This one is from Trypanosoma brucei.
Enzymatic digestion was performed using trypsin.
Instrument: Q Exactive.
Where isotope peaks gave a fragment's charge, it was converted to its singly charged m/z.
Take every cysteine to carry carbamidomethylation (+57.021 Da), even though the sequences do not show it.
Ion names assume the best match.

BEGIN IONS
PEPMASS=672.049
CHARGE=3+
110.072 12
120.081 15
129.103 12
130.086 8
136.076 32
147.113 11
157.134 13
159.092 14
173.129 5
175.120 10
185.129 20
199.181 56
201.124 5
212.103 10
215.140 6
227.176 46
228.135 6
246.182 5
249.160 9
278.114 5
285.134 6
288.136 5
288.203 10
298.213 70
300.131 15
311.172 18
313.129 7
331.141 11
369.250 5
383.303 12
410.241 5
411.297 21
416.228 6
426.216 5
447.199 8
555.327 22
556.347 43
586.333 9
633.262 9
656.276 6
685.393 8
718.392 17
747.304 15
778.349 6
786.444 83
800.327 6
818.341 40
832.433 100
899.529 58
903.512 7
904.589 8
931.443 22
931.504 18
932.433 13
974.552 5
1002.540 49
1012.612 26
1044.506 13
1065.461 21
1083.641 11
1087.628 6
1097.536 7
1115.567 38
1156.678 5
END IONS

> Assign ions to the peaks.
mz,ion
147.113,y1 +K
246.182,y2 +V
173.129,y3++ +V
556.347,y5 +PN
685.393,y6 +E
786.444,y7 +T
899.529,y8 +L
1012.612,y9 +L
1083.641,y10 +A
555.327,b5
718.392,b6 +Y
832.433,b7 +N
931.504,b8 +V
1002.540,b9 +A
129.103,y1-H2O
130.086,y1-NH3
903.512,a8
974.552,a9
157.134,int LA-CO
185.129,int LA
199.181,int LL-CO
212.103,int PN
215.140,int LT
227.176,int LL
278.114,int YN
298.213,int ALL
311.172,int PNV
410.241,int PNVV
136.076,immonium Y

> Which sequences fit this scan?
RLAVDYNVALLTEPNVVK
Probability: 99%

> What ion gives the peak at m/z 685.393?
Identity of m/z 685.393: y6 - the last 6 residues (EPNVVK), charge 1+.

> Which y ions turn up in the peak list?
y1, y2, y3, y5, y6, y7, y8, y9 and y10.

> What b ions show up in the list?
b5, b6, b7, b8 and b9.